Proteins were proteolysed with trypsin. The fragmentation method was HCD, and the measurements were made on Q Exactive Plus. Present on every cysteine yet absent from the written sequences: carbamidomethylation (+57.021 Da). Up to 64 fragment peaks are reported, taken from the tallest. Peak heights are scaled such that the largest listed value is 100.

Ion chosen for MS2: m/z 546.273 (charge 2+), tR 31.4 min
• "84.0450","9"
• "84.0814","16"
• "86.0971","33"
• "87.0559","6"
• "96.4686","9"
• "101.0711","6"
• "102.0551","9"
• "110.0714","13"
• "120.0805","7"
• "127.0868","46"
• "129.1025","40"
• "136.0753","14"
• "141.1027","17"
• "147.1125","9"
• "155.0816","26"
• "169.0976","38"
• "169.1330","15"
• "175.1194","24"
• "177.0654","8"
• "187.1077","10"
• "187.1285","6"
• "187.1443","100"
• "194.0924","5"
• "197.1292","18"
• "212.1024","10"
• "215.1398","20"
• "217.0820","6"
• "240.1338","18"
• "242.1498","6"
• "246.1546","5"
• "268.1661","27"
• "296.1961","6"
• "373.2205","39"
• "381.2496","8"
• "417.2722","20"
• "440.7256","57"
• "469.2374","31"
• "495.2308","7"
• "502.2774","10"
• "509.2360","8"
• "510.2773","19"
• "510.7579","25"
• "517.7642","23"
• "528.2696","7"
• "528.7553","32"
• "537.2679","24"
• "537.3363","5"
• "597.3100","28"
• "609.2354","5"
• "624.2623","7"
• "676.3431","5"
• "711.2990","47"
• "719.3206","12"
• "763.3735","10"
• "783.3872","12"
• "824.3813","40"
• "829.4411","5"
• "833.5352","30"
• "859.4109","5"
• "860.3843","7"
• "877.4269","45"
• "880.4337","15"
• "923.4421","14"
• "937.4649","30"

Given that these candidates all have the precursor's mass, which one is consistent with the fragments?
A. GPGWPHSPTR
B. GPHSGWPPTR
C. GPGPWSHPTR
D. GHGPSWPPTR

Option: C; peptide: GPGPWSHPTR. In terms of matched b and y ions, the counts are 12 for A, 7 for B, 14 for C and 4 for D.

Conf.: confident, 99%
Peak annotations: {"imm. H": 110.0714, "a2": 127.0868, "b2": 155.0816, "y1": 175.1194, "b3-H2O": 194.0924, "b3": 212.1024, "y3": 373.2205, "y7^2": 440.7256, "y8^2": 469.2374, "b5": 495.2308, "y4": 510.2773, "y9^2": 517.7642, "parent-H2O^2": 537.2679, "y5": 597.3100, "b7": 719.3206, "y6": 783.3872, "y7": 880.4337, "y8": 937.4649}